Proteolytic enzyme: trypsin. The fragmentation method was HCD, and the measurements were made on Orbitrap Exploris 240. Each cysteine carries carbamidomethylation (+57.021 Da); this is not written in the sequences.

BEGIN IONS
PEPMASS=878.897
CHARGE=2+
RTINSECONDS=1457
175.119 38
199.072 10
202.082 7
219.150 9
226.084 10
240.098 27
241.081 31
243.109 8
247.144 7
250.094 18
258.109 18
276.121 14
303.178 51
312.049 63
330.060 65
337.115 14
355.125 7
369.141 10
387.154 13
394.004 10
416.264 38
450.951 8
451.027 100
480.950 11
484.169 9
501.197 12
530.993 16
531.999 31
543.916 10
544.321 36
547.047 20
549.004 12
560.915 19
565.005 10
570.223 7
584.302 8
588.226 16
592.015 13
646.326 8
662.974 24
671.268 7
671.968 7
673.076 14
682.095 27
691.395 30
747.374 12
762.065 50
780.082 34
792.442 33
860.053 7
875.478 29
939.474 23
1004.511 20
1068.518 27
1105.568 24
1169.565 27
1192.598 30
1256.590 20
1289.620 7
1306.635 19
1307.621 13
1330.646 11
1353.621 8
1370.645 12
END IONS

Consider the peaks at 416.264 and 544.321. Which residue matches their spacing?
They sit 128.057 apart, and that matches glutamine (Q) (residue mass 128.059).

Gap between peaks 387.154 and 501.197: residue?
The spacing comes out at 114.043. That corresponds to asparagine (N), residue mass 114.043.

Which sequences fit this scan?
{"(+42.01)-SEQNSTEM(+15.99)TFQIQR": 0.98}

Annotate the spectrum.
175.119,y1
241.081,b2-H2O
303.178,y2
369.141,b3-H2O
387.154,b3
416.264,y3
484.169,b4-NH3
501.197,b4
544.321,y4
570.223,b5-H2O
588.226,b5
671.268,b6-H2O
691.395,y5
792.442,y6
875.478,y7-CH4SO
939.474,y7
1068.518,y8
1105.568,y9-CH4SO
1169.565,y9
1192.598,y10-CH4SO
1256.590,y10
1306.635,y11-CH4SO
1353.621,y11-NH3
1370.645,y11

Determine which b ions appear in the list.
b3, b4 and b5.

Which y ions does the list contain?
y1, y2, y3, y4, y5, y6, y7, y8, y9, y10 and y11.

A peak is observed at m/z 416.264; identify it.
The identity of the m/z 416.264 peak is y3: the last 3 residues (IQR), charge 1+.